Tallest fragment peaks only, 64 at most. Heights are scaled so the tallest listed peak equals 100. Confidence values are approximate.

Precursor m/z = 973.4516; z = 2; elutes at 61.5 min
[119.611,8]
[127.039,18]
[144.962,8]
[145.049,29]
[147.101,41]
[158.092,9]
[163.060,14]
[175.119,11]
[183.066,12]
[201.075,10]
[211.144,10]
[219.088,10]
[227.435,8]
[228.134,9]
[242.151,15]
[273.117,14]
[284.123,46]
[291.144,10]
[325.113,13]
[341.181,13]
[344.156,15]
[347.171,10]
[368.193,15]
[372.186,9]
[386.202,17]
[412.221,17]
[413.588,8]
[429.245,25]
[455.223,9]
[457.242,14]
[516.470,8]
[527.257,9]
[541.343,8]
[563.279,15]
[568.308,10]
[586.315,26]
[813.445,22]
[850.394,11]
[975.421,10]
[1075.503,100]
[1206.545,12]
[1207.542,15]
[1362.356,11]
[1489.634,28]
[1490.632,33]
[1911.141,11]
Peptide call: AASGGLPDAMPGAATDSGGGGTK (confidence 90%)
Calculated mass: 1944.8847 Da
Mass error: +2.0 ppm
Explained intensity: 36%
Cleavages seen: 6 of 22
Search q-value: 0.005
Source protein: Uncharacterized protein (CHLRE_11g479550v5, A0A2K3D8K9)
Position in protein: 50-72
Identified fragments:
[119.611,8] none
[127.039,18] none
[144.962,8] none
[145.049,29] none
[147.101,41] none
[158.092,9] none
[163.060,14] none
[175.119,11] none
[183.066,12] none
[201.075,10] none
[211.144,10] none
[219.088,10] none
[227.435,8] none
[228.134,9] int. GGL
[242.151,15] none
[273.117,14] int. ASGG
[284.123,46] int. PDA
[291.144,10] none
[325.113,13] none
[341.181,13] none
[344.156,15] b5
[347.171,10] none
[368.193,15] none
[372.186,9] none
[386.202,17] none
[412.221,17] none
[413.588,8] none
[429.245,25] a6
[455.223,9] none
[457.242,14] b6
[516.470,8] none
[527.257,9] none
[541.343,8] none
[563.279,15] y7
[568.308,10] none
[586.315,26] none
[813.445,22] none
[850.394,11] y10
[975.421,10] none
[1075.503,100] y13
[1206.545,12] y14
[1207.542,15] y14 M+1
[1362.356,11] none
[1489.634,28] none
[1490.632,33] none
[1911.141,11] none

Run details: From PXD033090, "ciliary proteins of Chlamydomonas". The sample was taken from Chlamydomonas reinhardtii. Sample conditions: strain: 21gr (CC-1690, mt+); genotype: wild type; material: cilia. Proteolysis: trypsin. Which instrument and fragmentation? Q Exactive HF and HCD.